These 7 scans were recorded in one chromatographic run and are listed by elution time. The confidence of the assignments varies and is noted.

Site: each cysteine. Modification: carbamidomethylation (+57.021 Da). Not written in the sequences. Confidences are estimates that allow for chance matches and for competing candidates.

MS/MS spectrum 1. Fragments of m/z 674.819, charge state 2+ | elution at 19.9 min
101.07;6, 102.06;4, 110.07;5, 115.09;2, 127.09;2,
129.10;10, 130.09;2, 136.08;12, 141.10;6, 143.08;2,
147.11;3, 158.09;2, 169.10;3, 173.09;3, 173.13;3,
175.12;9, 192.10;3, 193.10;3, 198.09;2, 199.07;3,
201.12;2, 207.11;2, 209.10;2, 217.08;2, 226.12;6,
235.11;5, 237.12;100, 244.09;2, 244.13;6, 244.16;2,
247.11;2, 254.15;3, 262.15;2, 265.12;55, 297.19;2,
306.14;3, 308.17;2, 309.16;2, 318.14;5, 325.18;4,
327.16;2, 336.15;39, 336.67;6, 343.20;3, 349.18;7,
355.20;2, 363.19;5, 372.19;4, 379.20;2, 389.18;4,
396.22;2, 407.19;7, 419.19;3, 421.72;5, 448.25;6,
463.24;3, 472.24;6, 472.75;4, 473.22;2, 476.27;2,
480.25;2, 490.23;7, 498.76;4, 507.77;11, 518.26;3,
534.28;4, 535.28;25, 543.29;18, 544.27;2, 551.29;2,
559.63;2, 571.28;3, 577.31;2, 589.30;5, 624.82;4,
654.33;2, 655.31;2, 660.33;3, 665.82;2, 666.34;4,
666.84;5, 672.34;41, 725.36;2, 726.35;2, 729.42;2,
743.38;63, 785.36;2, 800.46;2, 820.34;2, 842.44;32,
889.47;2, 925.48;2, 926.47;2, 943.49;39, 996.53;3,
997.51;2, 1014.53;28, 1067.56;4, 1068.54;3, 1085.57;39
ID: unknown
Observed mass: 1347.623 Da
A peptide near this m/z would explain some peaks: TYAATVAHSVSSR, 2+, precursor 675.34. Ions: y1 175.12, y2 262.15, b2 265.12, b3 336.15, y3 349.18, b4 407.19, y4 448.25, y5 535.28, y6 672.34, y7 743.38, y8 842.44, y9 943.49, y10 1014.53, y11 1085.57

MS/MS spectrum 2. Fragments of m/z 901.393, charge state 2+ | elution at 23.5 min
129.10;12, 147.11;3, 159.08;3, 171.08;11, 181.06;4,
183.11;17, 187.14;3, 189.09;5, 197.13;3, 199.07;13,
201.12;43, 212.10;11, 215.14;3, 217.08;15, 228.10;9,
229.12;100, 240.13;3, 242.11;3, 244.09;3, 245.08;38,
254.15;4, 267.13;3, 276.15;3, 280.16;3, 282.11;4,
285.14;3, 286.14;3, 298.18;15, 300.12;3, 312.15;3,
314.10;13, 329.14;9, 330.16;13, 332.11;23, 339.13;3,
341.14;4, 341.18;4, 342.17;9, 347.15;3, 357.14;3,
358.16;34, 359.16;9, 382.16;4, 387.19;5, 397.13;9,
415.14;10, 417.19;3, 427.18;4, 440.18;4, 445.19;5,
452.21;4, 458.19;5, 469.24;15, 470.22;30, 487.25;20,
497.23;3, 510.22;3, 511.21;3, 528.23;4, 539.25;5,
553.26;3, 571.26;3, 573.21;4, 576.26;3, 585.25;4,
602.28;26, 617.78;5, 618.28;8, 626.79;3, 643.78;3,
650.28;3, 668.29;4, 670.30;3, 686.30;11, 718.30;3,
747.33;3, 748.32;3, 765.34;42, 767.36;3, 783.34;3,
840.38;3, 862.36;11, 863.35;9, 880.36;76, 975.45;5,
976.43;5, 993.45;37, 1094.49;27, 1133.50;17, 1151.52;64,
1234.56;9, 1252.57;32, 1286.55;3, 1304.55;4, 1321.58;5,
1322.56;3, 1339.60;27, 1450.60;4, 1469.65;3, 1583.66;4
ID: unknown
Observed mass: 1800.771 Da

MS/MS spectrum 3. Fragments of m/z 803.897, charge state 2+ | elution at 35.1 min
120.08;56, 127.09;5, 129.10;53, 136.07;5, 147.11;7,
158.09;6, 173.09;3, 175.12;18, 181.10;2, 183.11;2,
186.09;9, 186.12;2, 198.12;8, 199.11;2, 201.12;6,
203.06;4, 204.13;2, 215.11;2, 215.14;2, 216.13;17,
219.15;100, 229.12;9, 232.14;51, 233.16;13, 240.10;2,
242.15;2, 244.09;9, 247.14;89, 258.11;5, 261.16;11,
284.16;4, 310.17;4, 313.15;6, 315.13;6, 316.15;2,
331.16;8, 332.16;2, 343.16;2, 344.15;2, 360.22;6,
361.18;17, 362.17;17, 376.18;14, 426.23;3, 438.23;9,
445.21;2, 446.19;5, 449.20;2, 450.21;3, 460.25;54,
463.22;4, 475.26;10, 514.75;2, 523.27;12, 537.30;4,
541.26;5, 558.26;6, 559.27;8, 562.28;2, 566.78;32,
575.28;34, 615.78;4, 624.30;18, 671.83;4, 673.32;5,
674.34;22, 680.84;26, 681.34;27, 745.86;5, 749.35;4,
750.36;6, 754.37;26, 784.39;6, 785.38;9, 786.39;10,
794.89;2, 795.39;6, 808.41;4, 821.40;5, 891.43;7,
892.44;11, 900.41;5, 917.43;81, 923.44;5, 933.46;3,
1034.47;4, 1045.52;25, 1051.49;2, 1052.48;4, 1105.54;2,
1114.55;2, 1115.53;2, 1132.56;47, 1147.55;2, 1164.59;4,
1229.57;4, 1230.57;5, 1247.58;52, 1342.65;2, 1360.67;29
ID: no peptide assigned
Observed mass: 1605.779 Da

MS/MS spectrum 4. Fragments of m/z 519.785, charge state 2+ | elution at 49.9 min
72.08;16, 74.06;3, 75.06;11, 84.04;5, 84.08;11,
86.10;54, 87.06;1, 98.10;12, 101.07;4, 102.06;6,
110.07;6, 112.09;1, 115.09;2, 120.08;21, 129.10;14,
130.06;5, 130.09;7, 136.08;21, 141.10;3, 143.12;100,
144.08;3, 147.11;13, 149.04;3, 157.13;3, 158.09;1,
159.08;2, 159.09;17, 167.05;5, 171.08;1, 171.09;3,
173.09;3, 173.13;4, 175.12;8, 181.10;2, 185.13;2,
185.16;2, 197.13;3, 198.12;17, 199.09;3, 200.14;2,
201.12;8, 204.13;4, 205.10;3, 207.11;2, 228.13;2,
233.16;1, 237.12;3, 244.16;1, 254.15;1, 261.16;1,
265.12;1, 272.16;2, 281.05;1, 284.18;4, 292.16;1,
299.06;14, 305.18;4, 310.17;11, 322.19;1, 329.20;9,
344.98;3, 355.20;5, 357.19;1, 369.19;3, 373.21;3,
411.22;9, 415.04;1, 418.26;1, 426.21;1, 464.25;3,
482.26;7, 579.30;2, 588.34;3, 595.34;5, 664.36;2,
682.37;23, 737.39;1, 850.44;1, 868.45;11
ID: none found
Observed mass: 1037.555 Da

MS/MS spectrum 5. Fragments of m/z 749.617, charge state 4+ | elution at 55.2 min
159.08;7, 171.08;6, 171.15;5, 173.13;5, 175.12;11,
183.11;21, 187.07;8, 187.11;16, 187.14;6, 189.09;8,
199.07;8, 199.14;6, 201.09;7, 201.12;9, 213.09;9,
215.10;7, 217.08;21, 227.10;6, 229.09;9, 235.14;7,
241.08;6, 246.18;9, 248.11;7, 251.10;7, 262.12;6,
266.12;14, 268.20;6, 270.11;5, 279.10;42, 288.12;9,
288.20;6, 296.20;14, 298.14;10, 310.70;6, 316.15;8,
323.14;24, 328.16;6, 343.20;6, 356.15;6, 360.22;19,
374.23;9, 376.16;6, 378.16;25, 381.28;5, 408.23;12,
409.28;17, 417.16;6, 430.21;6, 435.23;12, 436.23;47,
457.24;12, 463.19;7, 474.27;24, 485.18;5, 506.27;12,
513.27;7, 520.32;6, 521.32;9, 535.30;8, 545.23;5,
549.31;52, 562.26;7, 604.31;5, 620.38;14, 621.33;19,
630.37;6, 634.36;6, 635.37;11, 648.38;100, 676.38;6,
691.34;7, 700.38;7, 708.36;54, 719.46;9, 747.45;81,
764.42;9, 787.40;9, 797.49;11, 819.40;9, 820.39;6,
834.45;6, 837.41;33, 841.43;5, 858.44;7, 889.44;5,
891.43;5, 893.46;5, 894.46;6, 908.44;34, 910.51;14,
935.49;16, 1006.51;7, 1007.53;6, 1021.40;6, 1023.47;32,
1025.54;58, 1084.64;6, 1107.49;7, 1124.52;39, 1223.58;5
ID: none found
Observed mass: 2994.439 Da

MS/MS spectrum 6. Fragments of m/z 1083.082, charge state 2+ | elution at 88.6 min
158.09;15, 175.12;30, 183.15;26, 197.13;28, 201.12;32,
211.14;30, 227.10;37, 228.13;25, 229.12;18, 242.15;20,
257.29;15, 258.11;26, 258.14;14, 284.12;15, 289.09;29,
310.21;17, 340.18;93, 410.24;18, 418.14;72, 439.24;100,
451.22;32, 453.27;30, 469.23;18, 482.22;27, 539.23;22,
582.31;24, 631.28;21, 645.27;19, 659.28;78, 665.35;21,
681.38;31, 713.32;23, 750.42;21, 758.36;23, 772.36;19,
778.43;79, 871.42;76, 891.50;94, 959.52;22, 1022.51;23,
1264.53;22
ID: no confident match
Observed mass: 2164.149 Da

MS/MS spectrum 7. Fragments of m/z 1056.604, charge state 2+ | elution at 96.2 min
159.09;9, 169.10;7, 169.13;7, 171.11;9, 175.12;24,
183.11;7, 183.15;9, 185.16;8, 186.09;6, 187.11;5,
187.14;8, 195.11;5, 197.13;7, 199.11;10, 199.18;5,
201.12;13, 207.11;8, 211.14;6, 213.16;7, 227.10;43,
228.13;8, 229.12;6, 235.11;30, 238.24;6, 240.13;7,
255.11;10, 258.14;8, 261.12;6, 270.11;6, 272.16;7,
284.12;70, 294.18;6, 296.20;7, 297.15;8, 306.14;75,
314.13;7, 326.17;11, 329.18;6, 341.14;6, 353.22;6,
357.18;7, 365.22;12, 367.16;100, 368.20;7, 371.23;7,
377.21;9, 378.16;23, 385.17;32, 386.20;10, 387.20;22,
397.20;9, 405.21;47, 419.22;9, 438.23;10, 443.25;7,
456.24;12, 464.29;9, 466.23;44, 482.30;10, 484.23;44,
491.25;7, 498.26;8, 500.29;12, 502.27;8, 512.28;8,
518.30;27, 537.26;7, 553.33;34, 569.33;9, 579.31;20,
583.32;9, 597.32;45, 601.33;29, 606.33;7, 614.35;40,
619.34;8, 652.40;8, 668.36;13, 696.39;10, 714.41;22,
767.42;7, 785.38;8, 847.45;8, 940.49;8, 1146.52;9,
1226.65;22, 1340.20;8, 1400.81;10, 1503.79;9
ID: unidentified
Observed mass: 2111.193 Da

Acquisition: Material from Phaeodactylum tricornutum was analysed. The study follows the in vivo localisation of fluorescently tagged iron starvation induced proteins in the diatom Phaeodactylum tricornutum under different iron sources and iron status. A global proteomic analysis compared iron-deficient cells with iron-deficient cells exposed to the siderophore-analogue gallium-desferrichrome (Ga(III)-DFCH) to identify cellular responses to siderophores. Sample details: material: cells. Cleaved with trypsin. Data acquired on Q Exactive Plus.